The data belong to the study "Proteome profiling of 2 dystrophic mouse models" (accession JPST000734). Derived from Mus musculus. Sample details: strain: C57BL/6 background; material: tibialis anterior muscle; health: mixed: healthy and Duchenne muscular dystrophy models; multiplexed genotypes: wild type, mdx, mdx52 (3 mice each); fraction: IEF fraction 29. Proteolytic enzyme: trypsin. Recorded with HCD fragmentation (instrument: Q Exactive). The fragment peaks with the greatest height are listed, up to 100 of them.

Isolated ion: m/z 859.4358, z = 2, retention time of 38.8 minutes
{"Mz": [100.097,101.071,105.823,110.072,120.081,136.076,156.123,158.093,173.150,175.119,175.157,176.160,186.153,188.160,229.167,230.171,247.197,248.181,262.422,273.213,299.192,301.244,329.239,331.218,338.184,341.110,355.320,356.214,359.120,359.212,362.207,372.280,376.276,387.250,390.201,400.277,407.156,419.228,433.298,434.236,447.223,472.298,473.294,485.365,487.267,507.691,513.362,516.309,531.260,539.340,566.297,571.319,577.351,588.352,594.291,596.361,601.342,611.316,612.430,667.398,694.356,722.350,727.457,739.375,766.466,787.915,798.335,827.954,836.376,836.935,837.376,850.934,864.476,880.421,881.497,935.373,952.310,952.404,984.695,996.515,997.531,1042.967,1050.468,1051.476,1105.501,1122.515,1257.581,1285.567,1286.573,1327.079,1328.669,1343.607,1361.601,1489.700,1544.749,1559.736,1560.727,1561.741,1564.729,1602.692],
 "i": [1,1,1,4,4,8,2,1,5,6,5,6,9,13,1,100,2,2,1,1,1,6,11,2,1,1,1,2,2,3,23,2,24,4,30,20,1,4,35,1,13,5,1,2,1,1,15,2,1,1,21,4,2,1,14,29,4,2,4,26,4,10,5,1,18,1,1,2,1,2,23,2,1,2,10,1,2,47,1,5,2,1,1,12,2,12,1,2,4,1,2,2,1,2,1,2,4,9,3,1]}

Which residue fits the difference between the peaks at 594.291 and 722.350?
Difference 128.059, in line with glutamine (Q) (residue mass 128.059).

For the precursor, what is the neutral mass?
Neutral mass: 1716.857 Da; formula: (m/z − 1.00728) × 2.

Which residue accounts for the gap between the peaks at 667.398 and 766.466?
The observed gap, 99.068, agrees with the residue mass of valine (V), 99.068.

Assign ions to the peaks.
y1 376.276, y2 433.298, y3 596.361, y4 667.398, y5 766.466, y6 881.497, y7 996.515, y10 1328.669, b1 390.201, b2 447.223, b3 594.291, b4 722.350, b5 837.376, b6 952.404, b7 1051.476, b8 1122.515, b9 1285.567, y6-NH3 864.476, b6-NH3 935.373, a1 362.207, a2 419.228, a3 566.297, a4 694.356, a9 1257.581, int QDD 359.120, immonium Q 101.071, immonium F 120.081, immonium Y 136.076, intact tag 230.171

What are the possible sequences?
[TMT6plex]-C[Carbamidomethyl]GFQDDVAYGK[TMT6plex]
Est. probability: 99%

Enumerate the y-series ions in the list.
y1, y2, y3, y4, y5, y6, y7 and y10.

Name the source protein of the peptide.
Unconventional myosin-Id (Myo1d, Q5SYD0), residues 666 to 676.

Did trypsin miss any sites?
Count: 0.